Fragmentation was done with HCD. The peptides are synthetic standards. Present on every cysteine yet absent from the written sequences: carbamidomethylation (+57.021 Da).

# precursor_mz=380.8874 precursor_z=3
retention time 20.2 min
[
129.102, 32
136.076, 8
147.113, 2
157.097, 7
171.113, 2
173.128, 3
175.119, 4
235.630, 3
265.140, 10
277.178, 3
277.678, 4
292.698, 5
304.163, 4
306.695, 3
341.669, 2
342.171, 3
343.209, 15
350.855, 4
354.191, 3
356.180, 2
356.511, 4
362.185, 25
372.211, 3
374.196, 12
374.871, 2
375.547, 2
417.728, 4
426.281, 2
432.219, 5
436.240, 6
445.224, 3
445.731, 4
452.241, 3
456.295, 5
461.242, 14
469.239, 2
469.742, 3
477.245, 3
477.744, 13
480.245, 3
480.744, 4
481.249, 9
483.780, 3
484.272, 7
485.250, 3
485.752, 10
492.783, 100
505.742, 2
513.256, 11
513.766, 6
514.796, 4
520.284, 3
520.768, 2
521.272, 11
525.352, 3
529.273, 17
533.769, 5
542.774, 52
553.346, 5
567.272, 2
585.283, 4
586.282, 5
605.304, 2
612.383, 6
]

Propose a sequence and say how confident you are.
1) GVIRVSPQER, confident

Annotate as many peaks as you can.
492.78: y8(2+), 129.10: a2, 529.27: y4, 343.21: internal-RVS, 265.14: y4(2+), 157.10: b2, 484.27: y8-NH3(2+), 436.24: y7(2+), 612.38: b6, 456.30: internal-IRVS, 432.22: y3, 175.12: y1, 304.16: y2, 525.35: b5, 306.70: b6(2+), 426.28: b4